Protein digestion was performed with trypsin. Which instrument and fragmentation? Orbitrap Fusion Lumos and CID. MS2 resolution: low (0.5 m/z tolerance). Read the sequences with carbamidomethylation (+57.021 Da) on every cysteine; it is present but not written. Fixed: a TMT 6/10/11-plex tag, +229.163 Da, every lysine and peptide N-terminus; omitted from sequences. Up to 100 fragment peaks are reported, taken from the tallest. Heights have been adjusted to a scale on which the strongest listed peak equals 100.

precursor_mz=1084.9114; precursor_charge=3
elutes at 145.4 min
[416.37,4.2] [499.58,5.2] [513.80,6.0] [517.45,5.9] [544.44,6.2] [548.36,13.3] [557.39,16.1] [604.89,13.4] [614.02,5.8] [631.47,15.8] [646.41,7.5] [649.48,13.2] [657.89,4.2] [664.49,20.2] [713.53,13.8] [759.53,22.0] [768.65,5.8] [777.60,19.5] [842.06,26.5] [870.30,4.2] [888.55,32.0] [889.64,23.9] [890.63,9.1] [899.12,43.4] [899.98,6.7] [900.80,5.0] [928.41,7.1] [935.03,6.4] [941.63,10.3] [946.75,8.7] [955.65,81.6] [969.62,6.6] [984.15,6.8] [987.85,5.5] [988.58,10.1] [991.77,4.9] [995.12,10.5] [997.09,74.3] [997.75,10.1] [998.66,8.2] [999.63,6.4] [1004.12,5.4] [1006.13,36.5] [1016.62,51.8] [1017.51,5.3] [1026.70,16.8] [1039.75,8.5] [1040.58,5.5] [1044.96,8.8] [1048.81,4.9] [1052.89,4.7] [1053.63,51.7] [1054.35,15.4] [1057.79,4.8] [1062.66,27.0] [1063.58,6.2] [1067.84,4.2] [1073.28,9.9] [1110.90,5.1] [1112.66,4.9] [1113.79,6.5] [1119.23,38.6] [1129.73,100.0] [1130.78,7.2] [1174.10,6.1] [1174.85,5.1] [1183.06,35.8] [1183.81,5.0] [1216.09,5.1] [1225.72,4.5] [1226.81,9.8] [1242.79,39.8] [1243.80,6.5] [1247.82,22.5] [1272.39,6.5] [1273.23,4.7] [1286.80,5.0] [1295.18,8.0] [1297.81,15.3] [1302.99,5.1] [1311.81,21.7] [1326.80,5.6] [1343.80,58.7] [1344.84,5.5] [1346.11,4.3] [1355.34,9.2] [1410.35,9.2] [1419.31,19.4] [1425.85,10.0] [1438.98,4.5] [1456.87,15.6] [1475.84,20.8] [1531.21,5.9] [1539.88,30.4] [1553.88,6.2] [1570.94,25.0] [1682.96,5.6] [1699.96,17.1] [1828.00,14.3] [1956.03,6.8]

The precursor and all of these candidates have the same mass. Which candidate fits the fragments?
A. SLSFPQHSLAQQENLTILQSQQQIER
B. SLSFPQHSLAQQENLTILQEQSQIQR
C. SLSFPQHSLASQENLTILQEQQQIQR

B, SLSFPQHSLAQQENLTILQEQSQIQR.

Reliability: near certain, 99%
Peak assignments: 1129.73 is y9+, 955.65 is b15++, 997.09 is b16-H2O++, 1343.80 is y11+, 1016.62 is y8+, 1053.63 is b17-H2O++, 899.12 is b14++, 1242.79 is y10+, 1119.23 is b18++, 1006.13 is b16++, 1183.06 is y20++ or b19++, 888.55 is y7+, 1539.88 is b25++, 1062.66 is b17++, 1570.94 is y13+, 1247.82 is b20++, 759.53 is y6+, 1311.81 is b21++, 1475.84 is b24++, 664.49 is b4+, 777.60 is b12++ or y13-NH3++, 1419.31 is b23++, 1699.96 is y14+, 1026.70 is b7+, 557.39 is b8++, 631.47 is y5+, 1456.87 is y12+, 1297.81 is b10+, 1828.00 is y15+, 713.53 is b11++, 649.48 is b10++, 1425.85 is b11+, 1226.81 is b9+, 1355.34 is b22++, 1410.35 is b23-H2O++, 946.75 is b15-H2O++, 1295.18 is y22++, 646.41 is b4-H2O+, 1130.78 is y9+ 13C, 1956.03 is y16+, 969.62 is y16-H2O++, 1113.79 is b8+, 1243.80 is y10+ 13C, 544.44 is y4+, 1553.88 is b12+, 513.80 is b7++, 517.45 is b3+, 614.02 is b9++, 1682.96 is b13+, 1326.80 is y11-NH3+, 1344.84 is y11+ 13C, 1017.51 is y8+ 13C, 1112.66 is y9-NH3+, 1225.72 is y10-NH3+, 1438.98 is y12-H2O+, 416.37 is y3+